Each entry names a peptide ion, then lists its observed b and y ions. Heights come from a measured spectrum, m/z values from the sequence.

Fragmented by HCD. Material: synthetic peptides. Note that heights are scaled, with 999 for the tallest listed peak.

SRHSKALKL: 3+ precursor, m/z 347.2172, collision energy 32
[132.1019,999] (y1)
[244.1404,660] (b2)
[260.1969,506] (y2)
[298.6668,478] (b5 2+)
[334.1854,671] (b6 2+)
[381.1993,454] (b3)
[390.7274,330] (b7 2+)
[596.3263,244] (b5)
[667.3634,548] (b6)
[780.4475,294] (b7)

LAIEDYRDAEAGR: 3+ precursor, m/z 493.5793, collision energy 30
[175.1190,18] (y1)
[185.1284,157] (b2)
[232.1404,3] (y2)
[298.2125,10] (b3)
[303.1775,54] (y3)
[387.6963,11] (y7 2+)
[469.2279,457] (y8 2+)
[503.2572,38] (y5)
[526.7414,168] (y9 2+)
[591.2627,446] (y10 2+)
[618.2842,54] (y6)
[647.8047,999] (y11 2+)
[683.3233,730] (y12 2+)

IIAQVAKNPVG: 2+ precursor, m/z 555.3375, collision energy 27
[227.1754,808] (b2)
[272.1605,290] (y3)
[298.2125,187] (b3)
[362.7394,26] (b7 2+)
[386.2034,103] (y4)
[406.7349,36] (y8 2+)
[419.7609,266] (b8 2+)
[426.2711,182] (b4)
[442.2534,81] (y9 2+)
[468.2873,285] (b9 2+)
[498.7955,16] (y10 2+)
[514.2984,160] (y5)
[517.8215,38] (b10 2+)
[525.3395,158] (b5)
[585.3355,614] (y6)
[596.3766,55] (b6)
[684.4039,522] (y7)
[724.4716,167] (b7)
[812.4625,215] (y8)
[838.5145,999] (b8)
[883.4996,905] (y9)
[996.5837,37] (y10)

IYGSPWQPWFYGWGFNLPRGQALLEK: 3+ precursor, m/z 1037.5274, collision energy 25
[147.1128,45] (y1)
[276.1554,40] (y2)
[277.1547,236] (b2)
[334.1761,110] (b3)
[389.2395,25] (y3)
[421.2082,154] (b4)
[518.2609,26] (b5)
[693.3986,33] (y12 2+)
[704.3402,76] (b6)
[721.9094,56] (y13 2+)
[814.9490,30] (y14 2+)
[832.3988,297] (b7)
[843.4597,110] (y15 2+)
[924.9914,113] (y16 2+)
[998.5256,90] (y17 2+)
[1091.5653,53] (y18 2+)
[1140.0917,999] (y19 2+)
[1204.1210,52] (y20 2+)
[1345.6870,129] (y22 2+)
[1418.2134,279] (b24 2+)

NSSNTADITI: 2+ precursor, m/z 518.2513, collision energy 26
[132.1019,559] (y1)
[233.1496,999] (y2)
[690.2689,389] (b7)
[803.3530,205] (b8)
[904.4007,287] (b9)